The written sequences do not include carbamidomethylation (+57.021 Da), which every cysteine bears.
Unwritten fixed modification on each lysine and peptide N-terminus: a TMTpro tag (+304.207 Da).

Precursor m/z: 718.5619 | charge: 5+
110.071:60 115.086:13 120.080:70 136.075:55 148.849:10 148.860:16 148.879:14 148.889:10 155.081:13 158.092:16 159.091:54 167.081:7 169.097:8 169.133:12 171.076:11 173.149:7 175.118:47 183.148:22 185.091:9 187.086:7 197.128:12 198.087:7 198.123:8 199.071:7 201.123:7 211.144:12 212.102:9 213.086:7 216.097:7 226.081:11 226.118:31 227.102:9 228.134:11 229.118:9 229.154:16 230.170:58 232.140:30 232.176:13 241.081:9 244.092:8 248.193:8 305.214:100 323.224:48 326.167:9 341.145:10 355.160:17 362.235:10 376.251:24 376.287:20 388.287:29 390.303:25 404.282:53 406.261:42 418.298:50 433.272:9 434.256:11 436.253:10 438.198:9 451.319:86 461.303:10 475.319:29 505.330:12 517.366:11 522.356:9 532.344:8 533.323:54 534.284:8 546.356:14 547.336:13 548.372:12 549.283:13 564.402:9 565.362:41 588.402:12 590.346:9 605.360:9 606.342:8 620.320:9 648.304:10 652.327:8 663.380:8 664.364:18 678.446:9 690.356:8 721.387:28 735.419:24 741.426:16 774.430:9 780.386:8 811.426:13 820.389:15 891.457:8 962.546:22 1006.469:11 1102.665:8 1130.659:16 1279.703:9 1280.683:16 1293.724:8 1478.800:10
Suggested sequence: VEMGTSSQNDVDM(+15.99)SWIPQETLNQINK
Probability: 90%
Formula: C140[13C]14H248N36[15N]4O53S2
Precursor error: -0.0 ppm
Intensity explained: 26%
Bonds covered: 7 of 25
Protein match: Translocon-associated protein subunit alpha (Ssr1, Q9CY50)
Measured neutral mass: 3587.773 Da
Residues whose order the peaks leave open: T5-Q23
Assignments: {"159.091": "immonium W", "305.214": "intact tag", "355.160": "int. PQE", "376.287": "a1", "404.282": "b1", "451.319": "y1", "505.330": "a2", "533.323": "b2", "565.362": "y2", "664.364": "b3", "678.446": "y3", "721.387": "b4", "891.457": "b6-H2O"}

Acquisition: Taxonomy: Mus musculus. Recorded for this sample: material: chondrocytes; extract: total protein (unenriched); fraction: 11. Protease for the digest: trypsin. Which instrument? Orbitrap Fusion Lumos.